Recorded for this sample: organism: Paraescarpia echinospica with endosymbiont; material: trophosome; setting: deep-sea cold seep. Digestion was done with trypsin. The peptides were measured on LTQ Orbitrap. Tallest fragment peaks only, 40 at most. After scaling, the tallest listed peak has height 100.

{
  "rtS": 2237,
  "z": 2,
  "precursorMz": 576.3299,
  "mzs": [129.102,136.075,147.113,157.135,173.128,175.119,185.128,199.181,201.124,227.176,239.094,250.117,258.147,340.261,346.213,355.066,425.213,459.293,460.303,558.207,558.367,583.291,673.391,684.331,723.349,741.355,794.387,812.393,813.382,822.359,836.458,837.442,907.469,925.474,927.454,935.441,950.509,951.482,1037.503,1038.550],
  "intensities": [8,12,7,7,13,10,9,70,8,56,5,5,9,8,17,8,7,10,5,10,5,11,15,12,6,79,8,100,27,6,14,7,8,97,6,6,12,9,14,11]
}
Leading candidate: LIIAGTSAYSR (very likely)
Elemental formula: C51H86N14O16
Monoisotopic mass: 1150.6346 Da
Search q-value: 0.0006
Stretches of unproven order: S7-A8, Y9-S10
Ion assignments: [(175.119, "y1"), (425.213, "y3"), (583.291, "y5"), (684.331, "y6"), (741.355, "y7"), (812.393, "y8"), (925.474, "y9"), (1038.550, "y10"), (227.176, "b2"), (340.261, "b3"), (723.349, "y7-18"), (794.387, "y8-18"), (907.469, "y9-18"), (199.181, "a2"), (157.135, "int(IA-28)"), (185.128, "int(IA)"), (136.075, "imm(Y)")]